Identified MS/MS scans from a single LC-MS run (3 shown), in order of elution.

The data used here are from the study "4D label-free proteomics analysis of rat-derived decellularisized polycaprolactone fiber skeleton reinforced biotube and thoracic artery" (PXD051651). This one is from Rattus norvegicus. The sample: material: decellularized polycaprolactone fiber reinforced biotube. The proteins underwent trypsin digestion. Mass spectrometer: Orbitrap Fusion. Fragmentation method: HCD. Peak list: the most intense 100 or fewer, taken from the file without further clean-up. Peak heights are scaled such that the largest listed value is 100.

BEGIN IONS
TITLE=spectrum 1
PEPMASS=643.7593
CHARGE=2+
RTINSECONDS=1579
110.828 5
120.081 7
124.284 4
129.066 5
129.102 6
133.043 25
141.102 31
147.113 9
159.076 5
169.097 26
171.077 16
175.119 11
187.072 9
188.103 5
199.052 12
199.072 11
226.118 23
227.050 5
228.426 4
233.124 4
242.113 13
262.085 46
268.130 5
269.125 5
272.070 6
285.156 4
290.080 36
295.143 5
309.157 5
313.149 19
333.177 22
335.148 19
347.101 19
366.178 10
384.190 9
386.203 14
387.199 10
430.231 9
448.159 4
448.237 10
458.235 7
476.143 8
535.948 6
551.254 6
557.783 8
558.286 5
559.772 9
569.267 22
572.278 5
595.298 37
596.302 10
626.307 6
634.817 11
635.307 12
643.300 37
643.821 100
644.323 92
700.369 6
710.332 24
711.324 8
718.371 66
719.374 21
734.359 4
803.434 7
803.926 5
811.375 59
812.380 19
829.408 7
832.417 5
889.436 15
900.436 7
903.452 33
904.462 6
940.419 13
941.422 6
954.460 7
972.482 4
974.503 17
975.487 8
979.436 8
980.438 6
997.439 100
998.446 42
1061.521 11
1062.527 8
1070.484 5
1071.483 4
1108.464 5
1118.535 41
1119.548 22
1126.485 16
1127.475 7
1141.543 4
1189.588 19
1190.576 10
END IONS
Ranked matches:
1. C[Carbamidomethyl]EGETDFIC[Carbamidomethyl]R, probability 0.99
Elemental formula: C51H79N15O20S2
Share of listed intensity explained: 35%
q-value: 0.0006
Observed mass: 1285.504 Da
Annotation:
  175.119 y1
  335.148 y2
  448.237 y3
  595.298 y4
  710.332 y5
  811.375 y6
  940.419 y7
  997.439 y8
  1126.485 y9
  290.080 b2
  347.101 b3
  476.143 b4
  979.436 y8-H2O
  1108.464 y9-H2O
  272.070 b2-H2O
  133.043 a1
  262.085 a2
  120.081 imm(F)
  596.302 y4 iso1
  812.380 y6 iso1
  941.422 y7 iso1
  980.438 y8-H2O iso1
  998.446 y8 iso1

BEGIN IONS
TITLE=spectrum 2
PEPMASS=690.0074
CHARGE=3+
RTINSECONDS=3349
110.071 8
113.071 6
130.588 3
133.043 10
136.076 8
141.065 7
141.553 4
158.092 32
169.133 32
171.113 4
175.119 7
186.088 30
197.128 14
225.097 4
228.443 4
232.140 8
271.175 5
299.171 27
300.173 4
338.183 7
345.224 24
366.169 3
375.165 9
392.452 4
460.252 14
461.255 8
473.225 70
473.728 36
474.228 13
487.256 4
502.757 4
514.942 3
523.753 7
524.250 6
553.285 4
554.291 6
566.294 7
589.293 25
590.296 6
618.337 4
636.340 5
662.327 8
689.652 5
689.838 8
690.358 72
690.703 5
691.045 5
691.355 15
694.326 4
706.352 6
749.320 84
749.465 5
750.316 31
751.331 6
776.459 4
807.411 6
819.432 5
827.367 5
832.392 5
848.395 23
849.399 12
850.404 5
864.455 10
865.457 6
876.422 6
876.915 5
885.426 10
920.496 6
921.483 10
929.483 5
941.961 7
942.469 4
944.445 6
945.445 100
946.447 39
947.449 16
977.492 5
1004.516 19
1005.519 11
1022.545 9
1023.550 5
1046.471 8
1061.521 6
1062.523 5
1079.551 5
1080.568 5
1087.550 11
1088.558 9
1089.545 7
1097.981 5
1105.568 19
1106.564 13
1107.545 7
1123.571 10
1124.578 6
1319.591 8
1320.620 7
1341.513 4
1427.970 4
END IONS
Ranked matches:
1. NALISHLDGTTPVC[Carbamidomethyl]EDIGR, probability 0.99
Elemental formula: C86H142N26O31S
Share of listed intensity explained: 72%
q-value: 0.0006
Observed mass: 2067.000 Da
Annotation:
  175.119 y1
  232.140 y2
  345.224 y3
  460.252 y4
  589.293 y5
  749.320 y6
  375.165 y6²⁺
  848.395 y7
  945.445 y8
  473.225 y8²⁺
  523.753 y9²⁺
  1319.591 y12
  885.426 y16²⁺
  941.961 y17²⁺
  977.492 y18²⁺
  186.088 b2
  299.171 b3
  636.340 b6
  864.455 b8
  921.483 b9
  1123.571 b11
  876.422 y16-H2O²⁺
  618.337 b6-H2O
  1004.516 b10-H2O
  502.757 b10-H2O²⁺
  1105.568 b11-H2O
  553.285 b11-H2O²⁺
  158.092 a2
  271.175 a3
  169.133 internal PV-CO
  171.113 internal IG
  197.128 internal PV
  225.097 internal SH
  338.183 internal ISH
  110.071 imm(H)
  133.043 imm(C(cam))
  300.173 b3 iso1
  461.255 y4 iso1
  473.728 y8²⁺ iso1
  474.228 y8²⁺ iso2
  524.250 y9²⁺ iso1
  590.296 y5 iso1
  750.316 y6 iso1
  849.399 y7 iso1
  850.404 y7 iso2
  865.457 b8 iso1
  942.469 y17²⁺ iso1
  946.447 y8 iso1
  947.449 y8 iso2
  1005.519 b10-H2O iso1
  1106.564 b11-H2O iso1
  1124.578 b11 iso1

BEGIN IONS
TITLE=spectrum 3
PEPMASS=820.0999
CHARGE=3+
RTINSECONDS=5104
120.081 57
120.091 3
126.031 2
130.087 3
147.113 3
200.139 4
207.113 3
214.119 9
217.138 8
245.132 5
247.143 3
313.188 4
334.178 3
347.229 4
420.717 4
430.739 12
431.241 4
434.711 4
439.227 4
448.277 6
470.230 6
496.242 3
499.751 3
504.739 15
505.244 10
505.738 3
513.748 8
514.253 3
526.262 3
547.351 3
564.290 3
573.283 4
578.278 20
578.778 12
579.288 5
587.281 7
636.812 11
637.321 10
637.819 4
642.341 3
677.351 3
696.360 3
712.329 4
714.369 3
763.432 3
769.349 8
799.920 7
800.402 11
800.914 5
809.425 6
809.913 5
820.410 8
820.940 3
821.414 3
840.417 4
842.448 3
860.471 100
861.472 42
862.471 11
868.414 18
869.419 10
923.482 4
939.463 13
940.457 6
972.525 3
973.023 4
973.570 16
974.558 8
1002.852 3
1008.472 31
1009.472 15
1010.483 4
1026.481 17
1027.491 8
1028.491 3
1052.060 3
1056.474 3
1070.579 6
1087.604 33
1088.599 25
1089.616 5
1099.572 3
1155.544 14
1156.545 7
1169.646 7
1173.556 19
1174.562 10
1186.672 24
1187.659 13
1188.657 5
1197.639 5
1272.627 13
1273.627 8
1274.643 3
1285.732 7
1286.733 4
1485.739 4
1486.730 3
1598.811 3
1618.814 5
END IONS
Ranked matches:
1. SITHSADGVASFVVNLPSEVTSLK, probability 0.99
Elemental formula: C108H176N28O37
Share of listed intensity explained: 80%
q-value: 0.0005
Observed mass: 2457.278 Da
Annotation:
  147.113 y1
  347.229 y3
  448.277 y4
  547.351 y5
  763.432 y7
  860.471 y8
  430.739 y8²⁺
  973.570 y9
  1087.604 y10
  1186.672 y11
  1285.732 y12
  439.227 b4
  526.262 b5
  712.329 b7
  769.349 b8
  868.414 b9
  434.711 b9²⁺
  939.463 b10
  470.230 b10²⁺
  1026.481 b11
  513.748 b11²⁺
  1173.556 b12
  587.281 b12²⁺
  1272.627 b13
  636.812 b13²⁺
  1485.739 b15
  1598.811 b16
  799.920 b16²⁺
  130.087 y1-NH3
  842.448 y8-H2O
  1070.579 y10-NH3
  1169.646 y11-NH3
  1008.472 b11-H2O
  504.739 b11-H2O²⁺
  1155.544 b12-H2O
  578.278 b12-H2O²⁺
  677.351 b14-H2O²⁺
  840.417 a9
  214.119 internal VN
  247.143 internal FV
  313.188 internal VVN
  334.178 internal SFV
  514.253 internal PSEVT
  120.081 imm(F)
  431.241 y8²⁺ iso1
  505.244 b11-H2O²⁺ iso1
  578.778 b12-H2O²⁺ iso1
  861.472 y8 iso1
  862.471 y8 iso2
  869.419 b9 iso1
  1009.472 b11-H2O iso1
  1010.483 b11-H2O iso2
  1027.491 b11 iso1
  1028.491 b11 iso2
  1088.599 y10 iso1
  1156.545 b12-H2O iso1
  1174.562 b12 iso1
  1273.627 b13 iso1
  1286.733 y12 iso1
  1486.730 b15 iso1